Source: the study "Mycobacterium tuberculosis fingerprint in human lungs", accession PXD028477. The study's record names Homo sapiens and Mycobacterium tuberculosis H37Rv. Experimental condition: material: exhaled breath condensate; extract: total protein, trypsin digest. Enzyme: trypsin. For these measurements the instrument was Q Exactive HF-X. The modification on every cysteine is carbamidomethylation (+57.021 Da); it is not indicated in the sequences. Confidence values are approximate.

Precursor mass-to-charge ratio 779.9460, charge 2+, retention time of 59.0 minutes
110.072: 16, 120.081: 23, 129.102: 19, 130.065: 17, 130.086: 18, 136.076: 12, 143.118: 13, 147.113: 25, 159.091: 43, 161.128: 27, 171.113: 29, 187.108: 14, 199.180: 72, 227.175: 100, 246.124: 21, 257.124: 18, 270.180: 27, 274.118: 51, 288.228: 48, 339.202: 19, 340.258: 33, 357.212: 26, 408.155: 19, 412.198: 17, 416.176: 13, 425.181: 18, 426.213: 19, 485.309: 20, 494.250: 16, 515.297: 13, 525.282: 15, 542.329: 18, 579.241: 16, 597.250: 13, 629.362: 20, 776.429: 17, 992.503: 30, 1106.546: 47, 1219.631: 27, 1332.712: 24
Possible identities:
* IILLNSEFSGPQIK 99%
Modified residues: none
Chemical formula: C72H119N17O21
Calculated mass: 1557.8766 Da
Precursor error: +0.5 ppm
Intensity explained: 50%
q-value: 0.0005
Taxon: Mycobacterium tuberculosis
Precursor neutral mass: 1557.877 Da
Stretches of unproven order: S6-E7, P11-I13
Fragment matches: y1 +K 147.11 | y4 +PQI 485.31 | y5 +G 542.33 | y6 +S 629.36 | y7 +F 776.43 | y9 +SE 992.50 | y10 +N 1106.55 | y11 +L 1219.63 | y12 +L 1332.71 | b2 +II 227.18 | b3 +L 340.26 | y1-H2O 129.10 | y1-NH3 130.09 | a2 199.18 | internal PQI 339.20 | immonium F 120.08